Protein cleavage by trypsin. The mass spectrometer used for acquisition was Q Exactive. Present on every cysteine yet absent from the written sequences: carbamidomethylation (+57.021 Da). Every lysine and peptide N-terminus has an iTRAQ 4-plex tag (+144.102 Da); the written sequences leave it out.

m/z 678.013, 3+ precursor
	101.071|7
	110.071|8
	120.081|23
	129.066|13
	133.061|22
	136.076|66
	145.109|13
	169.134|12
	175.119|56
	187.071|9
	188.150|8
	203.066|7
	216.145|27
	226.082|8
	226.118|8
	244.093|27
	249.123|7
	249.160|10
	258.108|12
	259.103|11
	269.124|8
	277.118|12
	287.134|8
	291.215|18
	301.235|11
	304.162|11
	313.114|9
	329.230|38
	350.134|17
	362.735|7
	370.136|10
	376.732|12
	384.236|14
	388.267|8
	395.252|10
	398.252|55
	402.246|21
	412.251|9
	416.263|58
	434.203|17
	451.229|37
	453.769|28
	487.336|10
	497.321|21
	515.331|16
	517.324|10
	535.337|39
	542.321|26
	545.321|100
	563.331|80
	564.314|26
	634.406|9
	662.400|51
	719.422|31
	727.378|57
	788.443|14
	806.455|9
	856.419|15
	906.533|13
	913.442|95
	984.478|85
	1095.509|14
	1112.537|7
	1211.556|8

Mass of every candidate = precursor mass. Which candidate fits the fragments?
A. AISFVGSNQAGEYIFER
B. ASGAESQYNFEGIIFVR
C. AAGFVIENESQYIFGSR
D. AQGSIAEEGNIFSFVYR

Answer A: AISFVGSNQAGEYIFER.

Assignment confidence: 99%
Fragment matches: 545.321 [b4-H2O], 913.442 [y7], 984.478 [y8], 563.331 [b4], 136.076 [imm. Y], 416.263 [b3], 727.378 [y5], 175.119 [y1], 398.252 [b3-H2O], 662.400 [b5], 535.337 [a4], 329.230 [b2], 451.229 [y3], 719.422 [b6], 216.145 [b1], 564.314 [y4], 120.081 [imm. F], 434.203 [y3-NH3], 350.134 [int GEY], 856.419 [y6], 788.443 [b7-H2O], 1095.509 [y9-NH3], 145.109 [tag ion], 129.066 [int AG], 277.118 [int FE], 258.108 [int AGE], 304.162 [y2], 301.235 [a2], 259.103 [int GSN], 806.455 [b7], 634.406 [a5], 187.071 [int GE], 388.267 [a3], 287.134 [y2-NH3], 188.150 [a1], 226.118 [y3²⁺], 101.071 [imm. Q], 1112.537 [y9], 249.123 [int FE-CO]